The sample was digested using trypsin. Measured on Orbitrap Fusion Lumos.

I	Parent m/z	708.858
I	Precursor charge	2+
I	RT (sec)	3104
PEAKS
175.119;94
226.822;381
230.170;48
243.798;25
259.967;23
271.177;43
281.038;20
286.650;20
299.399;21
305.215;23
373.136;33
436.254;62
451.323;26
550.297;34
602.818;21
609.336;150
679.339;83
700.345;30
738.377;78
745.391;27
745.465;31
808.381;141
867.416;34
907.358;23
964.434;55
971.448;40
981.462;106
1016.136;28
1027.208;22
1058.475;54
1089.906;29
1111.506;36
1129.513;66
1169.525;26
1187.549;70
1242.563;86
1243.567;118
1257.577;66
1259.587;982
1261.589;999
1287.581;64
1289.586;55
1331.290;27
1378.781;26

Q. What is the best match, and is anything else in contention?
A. {"[+304.2071]-MNEQ[+0.9840]YSALR": "99%"}

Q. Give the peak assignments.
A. y1 at 175.119, y5 at 609.336, y6 at 738.377, y7 at 867.416, y8 at 981.462, b1 at 436.254, b2 at 550.297, b3 at 679.339, b4 at 808.381, b5 at 971.448, b6 at 1058.475, b7 at 1129.513, y2-NH3 at 271.177, y8-NH3 at 964.434, b7-H2O at 1111.506, prec-NH3++ at 700.345, int(NEQ[+0.9840]) at 373.136, intact tag at 305.215

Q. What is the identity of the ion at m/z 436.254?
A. The m/z 436.254 peak is b1, meaning the first residue (M), charge 1+.